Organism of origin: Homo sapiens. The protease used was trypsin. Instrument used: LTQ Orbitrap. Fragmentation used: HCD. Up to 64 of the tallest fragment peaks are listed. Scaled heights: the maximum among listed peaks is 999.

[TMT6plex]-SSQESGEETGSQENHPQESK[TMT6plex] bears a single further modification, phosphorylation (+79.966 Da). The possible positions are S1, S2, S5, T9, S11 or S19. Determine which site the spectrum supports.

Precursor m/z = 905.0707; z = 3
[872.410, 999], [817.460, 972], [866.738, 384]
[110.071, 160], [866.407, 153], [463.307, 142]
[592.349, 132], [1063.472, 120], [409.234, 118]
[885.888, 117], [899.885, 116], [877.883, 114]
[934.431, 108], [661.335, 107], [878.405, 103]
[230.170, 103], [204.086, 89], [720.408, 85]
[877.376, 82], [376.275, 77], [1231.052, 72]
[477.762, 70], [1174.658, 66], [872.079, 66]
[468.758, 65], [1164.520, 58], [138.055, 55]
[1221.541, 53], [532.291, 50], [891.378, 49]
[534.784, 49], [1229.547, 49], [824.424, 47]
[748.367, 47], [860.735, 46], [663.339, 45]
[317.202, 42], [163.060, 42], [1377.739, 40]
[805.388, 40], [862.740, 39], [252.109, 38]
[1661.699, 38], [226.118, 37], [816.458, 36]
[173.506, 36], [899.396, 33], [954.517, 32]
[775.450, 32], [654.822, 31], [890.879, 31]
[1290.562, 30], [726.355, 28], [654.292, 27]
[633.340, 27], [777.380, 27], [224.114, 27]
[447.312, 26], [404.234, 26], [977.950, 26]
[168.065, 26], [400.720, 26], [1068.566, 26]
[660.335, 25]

Ion(s) b9 at 1164.520 and b10 at 1221.541: match for S11, no match for T9. A modification at S11 accounts for b8 at 1063.472, b9 at 1164.520 and b10 at 1221.541, whereas one at S5 does not. Agreement with y2 at 463.307, y3 at 592.349 and y5 at 817.460 is found for S11 but not for S19. Answer: S11 ([TMT6plex]-SSQESGEETGS[Phospho]QENHPQESK[TMT6plex]).

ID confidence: very strong
Annotated peaks:
110.071	immonium H
224.114	internal NH-CO
226.118	internal PQ
230.170	cleaved tag
252.109	internal NH
317.202	b1
376.275	y1
400.720	y5-NH3++
404.234	b2
409.234	y5++
463.307	y2
468.758	y6-H2O++
477.762	y6++
532.291	b3
534.784	y7++
592.349	y3
633.340	a4
654.822	y9-NH3++
661.335	b4
663.339	y9++
720.408	y4
726.355	y11-H3PO4++
748.367	b5
805.388	b6
817.460	y5
872.410	p-H3PO4+++
899.396	p-NH3+++
899.885	b15-H3PO4++
934.431	b7
954.517	y6
977.950	y16-H3PO4++
1063.472	b8
1068.566	y7
1164.520	b9
1221.541	b10
1290.562	b11-H3PO4
1661.699	b14-H3PO4